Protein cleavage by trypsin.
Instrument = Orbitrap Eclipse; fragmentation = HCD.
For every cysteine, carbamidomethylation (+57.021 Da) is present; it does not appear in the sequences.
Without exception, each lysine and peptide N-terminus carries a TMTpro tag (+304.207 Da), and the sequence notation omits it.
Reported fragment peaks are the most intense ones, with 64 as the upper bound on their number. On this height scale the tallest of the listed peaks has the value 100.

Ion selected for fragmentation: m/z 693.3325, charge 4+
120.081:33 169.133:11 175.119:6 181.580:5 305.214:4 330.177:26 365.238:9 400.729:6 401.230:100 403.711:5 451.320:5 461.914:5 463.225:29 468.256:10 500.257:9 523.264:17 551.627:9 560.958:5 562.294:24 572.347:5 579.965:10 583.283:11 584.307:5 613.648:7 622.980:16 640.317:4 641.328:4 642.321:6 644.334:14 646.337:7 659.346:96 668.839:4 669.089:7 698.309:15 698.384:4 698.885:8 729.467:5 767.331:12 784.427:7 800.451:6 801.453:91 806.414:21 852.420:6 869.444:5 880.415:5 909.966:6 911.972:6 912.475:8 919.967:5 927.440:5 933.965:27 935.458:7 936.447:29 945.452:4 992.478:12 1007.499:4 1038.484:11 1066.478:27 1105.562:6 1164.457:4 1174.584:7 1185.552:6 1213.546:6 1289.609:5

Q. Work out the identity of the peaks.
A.
175.12,y1 +R
463.23,y4 +SNS
562.29,y5 +V
659.35,y6 +P
330.18,y6++
806.41,y7 +F
403.71,y7++
935.46,y8 +E
992.48,y9 +G
1105.56,y10 +L
801.45,b5
401.23,b5++
461.91,b10+++
500.26,b11+++ +D
642.32,y6-NH3
1174.58,y11-H3PO4
1289.61,y12-H3PO4
936.45,y17-H3PO4++
572.35,b3-NH3
784.43,b5-NH3
869.44,b14-H3PO4++
933.97,b15-H3PO4++
1007.50,b16-H3PO4++
668.84,p-H3PO4++++
468.26,int(DPRV)
583.28,int(PRVDD)
698.31,int(PRVDDD)
120.08,immonium F
305.21,whole tag
669.09,p-H3PO4++++ 13C

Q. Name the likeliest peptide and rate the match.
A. RGAPDPRVDDDS(+79.97)LGEFPVSNSR
Estimated confidence: very strong, 99%